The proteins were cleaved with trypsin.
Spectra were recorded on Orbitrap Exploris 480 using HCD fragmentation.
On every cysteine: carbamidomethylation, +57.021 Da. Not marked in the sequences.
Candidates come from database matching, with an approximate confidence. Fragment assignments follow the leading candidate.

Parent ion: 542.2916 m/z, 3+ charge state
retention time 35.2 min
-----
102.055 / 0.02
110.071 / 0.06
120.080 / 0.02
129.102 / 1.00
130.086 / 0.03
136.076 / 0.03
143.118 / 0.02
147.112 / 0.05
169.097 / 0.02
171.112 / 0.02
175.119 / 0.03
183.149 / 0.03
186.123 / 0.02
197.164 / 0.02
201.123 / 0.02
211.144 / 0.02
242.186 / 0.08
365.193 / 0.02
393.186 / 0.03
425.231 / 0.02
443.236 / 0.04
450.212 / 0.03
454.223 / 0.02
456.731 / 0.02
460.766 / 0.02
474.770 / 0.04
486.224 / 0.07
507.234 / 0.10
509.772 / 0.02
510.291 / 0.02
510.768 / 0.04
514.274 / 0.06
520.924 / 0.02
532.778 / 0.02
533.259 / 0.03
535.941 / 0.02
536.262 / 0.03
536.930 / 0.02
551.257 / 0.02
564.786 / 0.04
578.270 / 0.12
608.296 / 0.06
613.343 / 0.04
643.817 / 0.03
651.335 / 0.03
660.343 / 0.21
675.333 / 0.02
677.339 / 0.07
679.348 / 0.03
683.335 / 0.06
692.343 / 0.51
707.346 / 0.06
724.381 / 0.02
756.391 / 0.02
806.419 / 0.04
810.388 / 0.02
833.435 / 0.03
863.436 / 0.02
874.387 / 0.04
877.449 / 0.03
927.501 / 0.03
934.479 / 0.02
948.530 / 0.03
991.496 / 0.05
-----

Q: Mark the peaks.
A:
immonium H 110.071
y1 175.119
b2 242.186
y3 393.186
b9(2+) 425.231
y5-64 443.236
y4 450.212
b10(2+) 474.770
y5 507.234
y6-64 514.274
int PASHGT 551.257
y12(2+) 564.786
y6 578.270
y13(2+) 608.296
y7-64 613.343
y14(2+) 643.817
y15-64(2+) 660.343
y7 677.339
y15-18(2+) 683.335
y15(2+) 692.343
y16(2+) 756.391
y9 833.435
y11-64 927.501
y10 934.479
b10 948.530
y11 991.496

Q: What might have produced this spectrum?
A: IKPASHGTGVVAGGAM[+15.9949]R (prob. 99%)

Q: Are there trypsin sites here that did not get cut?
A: No missed cleavages.

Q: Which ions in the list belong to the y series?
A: y1, y3, y4, y5, y6, y7, y9, y10, y11, y12, y13, y14, y15 and y16.

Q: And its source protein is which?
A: Small ribosomal subunit protein uS5 (rpsE, Q8A493, Bacteroides thetaiotaomicron), residues 101 to 117 (other genes whose proteins hold it: 2).

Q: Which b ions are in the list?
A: b2, b9 and b10.